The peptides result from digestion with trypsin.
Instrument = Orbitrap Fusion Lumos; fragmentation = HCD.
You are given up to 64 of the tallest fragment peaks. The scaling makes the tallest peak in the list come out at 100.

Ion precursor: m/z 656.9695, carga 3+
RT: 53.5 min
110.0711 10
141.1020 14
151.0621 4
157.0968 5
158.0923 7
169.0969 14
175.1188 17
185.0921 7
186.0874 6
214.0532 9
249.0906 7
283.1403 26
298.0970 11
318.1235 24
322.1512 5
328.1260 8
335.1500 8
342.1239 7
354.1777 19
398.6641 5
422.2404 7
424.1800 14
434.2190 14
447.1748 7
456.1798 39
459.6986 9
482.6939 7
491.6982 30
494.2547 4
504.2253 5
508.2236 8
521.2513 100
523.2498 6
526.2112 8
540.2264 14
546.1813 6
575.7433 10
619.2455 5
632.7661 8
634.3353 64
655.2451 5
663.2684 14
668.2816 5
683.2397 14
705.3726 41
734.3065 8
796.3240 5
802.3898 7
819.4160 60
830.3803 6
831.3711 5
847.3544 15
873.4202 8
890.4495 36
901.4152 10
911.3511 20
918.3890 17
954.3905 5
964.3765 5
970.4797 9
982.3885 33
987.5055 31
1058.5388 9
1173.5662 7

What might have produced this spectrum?
TM[+15.9949]HC[+57.0215]HLDAPANAISVC[+57.0215]R
Estimated probability: 99%

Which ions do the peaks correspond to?
y4 = 521.2513, y5 = 634.3353, y7 = 819.4160, y6 = 705.3726, b7^2 = 456.1798, y8 = 890.4495, b8 = 982.3885, y9 = 987.5055, b8^2 = 491.6982, PAN internal = 283.1403, y2-NH3 = 318.1235, b7 = 911.3511, APAN internal = 354.1777, b8-CH4SO = 918.3890, y1 = 175.1188, b7-CH4SO = 847.3544, b9^2 = 540.2264, b5 = 683.2397, y3 = 434.2190, AP internal = 169.0969, AP-CO internal = 141.1020, HC[+57.0215] internal = 298.0970, imm(H) = 110.0711, b10^2 = 575.7433, y10 = 1058.5388, y9-NH3 = 970.4797, y2 = 335.1500, b11^2 = 632.7661, C[+57.0215]HLD internal = 526.2112, y8-NH3 = 873.4202, b2-CH4SO = 185.0921, y11 = 1173.5662, b5^2 = 342.1239, b2 = 249.0906, b7-H2O^2 = 447.1748, y1-NH3 = 158.0923, b8-H2O^2 = 482.6939, y7-NH3 = 802.3898, b4 = 546.1813, AN internal = 186.0874, a8 = 954.3905, b8-H2O = 964.3765, b6^2 = 398.6641, b12^2 = 668.2816, a5 = 655.2451, y4-NH3 = 504.2253, b6 = 796.3240, b5-CH4SO = 619.2455, b3-CH4SO = 322.1512, y9^2 = 494.2547

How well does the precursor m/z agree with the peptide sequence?
Compared with the calculated m/z (656.9661), the error amounts to +5.2 ppm.

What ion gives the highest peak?
Ion y4 is the peak at m/z 521.2513: the last 4 residues (SVCR), charge 1+.